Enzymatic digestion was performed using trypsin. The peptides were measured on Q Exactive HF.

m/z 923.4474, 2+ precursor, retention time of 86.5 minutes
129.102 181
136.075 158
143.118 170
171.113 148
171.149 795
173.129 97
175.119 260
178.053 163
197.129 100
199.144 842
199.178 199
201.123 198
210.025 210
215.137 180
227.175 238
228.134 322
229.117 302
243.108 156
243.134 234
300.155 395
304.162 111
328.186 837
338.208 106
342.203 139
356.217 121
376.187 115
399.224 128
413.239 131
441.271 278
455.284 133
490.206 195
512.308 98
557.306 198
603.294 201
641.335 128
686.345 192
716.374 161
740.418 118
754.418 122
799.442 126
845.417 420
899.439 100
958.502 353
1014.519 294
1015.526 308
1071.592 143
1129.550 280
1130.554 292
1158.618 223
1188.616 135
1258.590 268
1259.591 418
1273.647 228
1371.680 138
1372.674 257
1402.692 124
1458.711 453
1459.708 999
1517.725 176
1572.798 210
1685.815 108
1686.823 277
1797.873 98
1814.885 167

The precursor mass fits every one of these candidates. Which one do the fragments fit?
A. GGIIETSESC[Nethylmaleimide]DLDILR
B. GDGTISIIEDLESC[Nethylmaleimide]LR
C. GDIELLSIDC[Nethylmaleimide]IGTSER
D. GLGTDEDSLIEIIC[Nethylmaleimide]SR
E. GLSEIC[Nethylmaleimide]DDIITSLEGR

The peptide is GLGTDEDSLIEIIC[Nethylmaleimide]SR (D).

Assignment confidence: confident
Fragment matches:
m/z 143.118: a2
m/z 171.113: b2
m/z 175.119: y1
m/z 228.134: b3
m/z 338.208: internal LIE-H2O
m/z 356.217: internal LIE
m/z 490.206: y3
m/z 603.294: y4
m/z 716.374: y5
m/z 845.417: y6
m/z 958.502: y7
m/z 1071.592: y8
m/z 1158.618: y9
m/z 1273.647: y10
m/z 1402.692: y11
m/z 1517.725: y12